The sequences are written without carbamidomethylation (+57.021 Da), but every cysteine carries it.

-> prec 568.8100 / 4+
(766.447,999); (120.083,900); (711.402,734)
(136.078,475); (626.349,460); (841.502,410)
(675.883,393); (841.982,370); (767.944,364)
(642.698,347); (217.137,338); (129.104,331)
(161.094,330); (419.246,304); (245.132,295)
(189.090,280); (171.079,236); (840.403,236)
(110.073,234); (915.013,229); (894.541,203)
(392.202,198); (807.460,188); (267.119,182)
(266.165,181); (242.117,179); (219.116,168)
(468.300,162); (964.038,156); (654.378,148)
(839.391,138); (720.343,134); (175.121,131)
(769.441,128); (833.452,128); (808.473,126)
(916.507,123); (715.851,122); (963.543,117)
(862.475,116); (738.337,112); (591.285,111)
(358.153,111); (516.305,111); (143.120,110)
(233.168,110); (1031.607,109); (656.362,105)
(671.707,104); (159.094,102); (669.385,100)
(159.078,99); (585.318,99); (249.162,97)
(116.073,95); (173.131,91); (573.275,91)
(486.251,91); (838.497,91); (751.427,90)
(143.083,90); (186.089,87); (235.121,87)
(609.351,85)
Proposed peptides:
  TSASPFFLAVGYHKPHIPFR (prob. 0.99)
Chemical formula: C110H158N28O25
Protein: Iduronate 2-sulfatase (IDS, P22304)
Residues: 214-233
Protein's organism: Homo sapiens
Annotation:
immonium H 110.073
immonium F 120.083
immonium Y 136.078
int SA 159.078
a2 161.094
b2-H2O 171.079
y1 175.121
b2 189.090
int PF-CO 217.137
int PH 235.121
b3-H2O 242.117
int PF 245.132
int HK 266.165
int GYH 358.153
int PFF 392.202
y3 419.246
int GYHK 486.251
y8²⁺ 516.305
b6-H2O 573.275
b6 591.285
y10²⁺ 626.349
y16³⁺ 642.698
y5 669.385
y17³⁺ 671.707
y11²⁺ 675.883
y12²⁺ 711.402
b7-H2O 720.343
y6 766.447
y13²⁺ 767.944
y7 894.541
y15²⁺ 915.013
y16²⁺ 963.543
y16²⁺ 13C 964.038
y8 1031.607

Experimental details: Taxon: Homo sapiens. Proteins were proteolysed with trypsin. MS/MS fragmentation: HCD.